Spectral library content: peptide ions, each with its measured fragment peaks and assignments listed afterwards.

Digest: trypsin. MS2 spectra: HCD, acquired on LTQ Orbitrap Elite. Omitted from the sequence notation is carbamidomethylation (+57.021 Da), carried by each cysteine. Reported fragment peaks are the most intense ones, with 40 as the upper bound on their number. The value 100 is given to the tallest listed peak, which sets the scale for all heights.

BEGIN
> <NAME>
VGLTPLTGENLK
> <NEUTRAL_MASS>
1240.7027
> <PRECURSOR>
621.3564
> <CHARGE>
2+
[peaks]
129.10[2] <a2>; 143.12[2] <GL-28 internal>
147.11[2] <y1>; 157.10[4] <b2>
171.11[2] <GL internal>; 183.15[3] <PL-28 internal>
187.14[3] <LT-28 internal>; 197.13[2] <LT-18 internal>
211.14[2] <PL internal>; 215.14[8] <LT internal>
225.16[4]; 254.15[5] <GLT-18 internal>
258.14[2]; 270.18[13] <b3>
272.16[9] <GLT internal>; 325.22[3]
343.23[3] <a4>; 353.22[11] <b4-18>
371.23[15] <b4>; 374.24[4] <y3>
427.24[2] <y8-18^2+>; 436.25[16] <y8^2+>
477.77[2] <y9-18^2+>; 486.77[7] <y9^2+>
506.82[2]; 534.31[2] <y10-18^2+>
560.30[7] <y5>; 562.82[2] <y11-18^2+>
612.37[5]; 612.85[4]
661.35[16] <y6>; 725.38[4]
774.43[8] <y7>; 853.48[3] <y8-18>
854.47[4] <y8-17>; 871.49[100] <y8>
886.40[2]; 972.53[16] <y9>
1085.62[2] <y10>; 1142.64[7] <y11>
END
Certainty: 0.99

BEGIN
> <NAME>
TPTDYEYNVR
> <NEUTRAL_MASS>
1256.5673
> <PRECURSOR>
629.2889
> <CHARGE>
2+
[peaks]
129.10[6]; 136.08[10] <immonium Y>
171.11[40] <a2>; 175.12[13] <y1>
178.05[11]; 189.09[3] <TD-28 internal>
199.11[34] <b2>; 210.02[31]
217.08[5] <TD internal>; 274.19[3] <y2>
296.12[4] <PTD-18 internal>; 300.15[5] <b3>
302.10[3]; 314.13[13] <PTD internal>
351.17[3]; 369.18[5]
388.23[8] <y3>; 397.17[4] <b4-18>
415.18[13] <b4>; 444.28[12]
449.20[3]; 521.24[6] <y8-18^2+>
530.24[3] <y8^2+>; 550.25[4] <a5>
551.29[28] <y4>; 569.76[5] <y9-18^2+>
578.25[4] <b5>; 578.77[71] <y9^2+>
581.26[4]; 620.28[16] <p-18^2+>
680.33[40] <y5>; 707.28[3] <b6>
779.39[3]; 843.40[68] <y6>
958.42[77] <y7>; 1008.43[3]
1041.47[11] <y8-18>; 1059.47[100] <y8>
1069.45[9]; 1156.53[11] <y9>
END
Certainty: 0.99

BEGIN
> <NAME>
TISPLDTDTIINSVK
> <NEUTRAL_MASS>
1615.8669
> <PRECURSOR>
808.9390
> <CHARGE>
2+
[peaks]
147.11[7] <y1>; 157.10[13] <SP-28 internal>
183.15[24] <PL-28 internal>; 185.09[12] <SP internal>
187.14[88] <a2>; 211.14[13] <PL internal>
215.14[40] <b2>; 298.18[10] <ISP internal>
302.17[19] <b3>; 326.17[19] <PLD internal>
333.21[7] <y3>; 413.20[19] <SPLD internal>
427.22[4] <PLDT internal>; 447.26[20] <y4>
514.25[4]; 542.24[8] <PLDTD internal>
560.34[20] <y5>; 629.27[5]
649.35[12] <y12-18^2+>; 658.36[98] <y12^2+>
673.42[10] <y6>; 692.87[18] <y13-18^2+>
701.87[56] <y13^2+>; 756.37[6]
774.47[21] <y7>; 825.39[5] <b8-18>
843.41[4] <b8>; 869.46[5]
889.50[27] <y8>; 956.49[5]
963.37[8]; 990.54[49] <y9>
1087.55[8] <y10-18>; 1105.57[100] <y10>
1218.66[41] <y11>; 1298.69[4] <y12-17>
1315.71[74] <y12>; 1384.72[4] <y13-18>
1385.72[4] <y13-17>; 1402.74[64] <y13>
END
Certainty: 0.99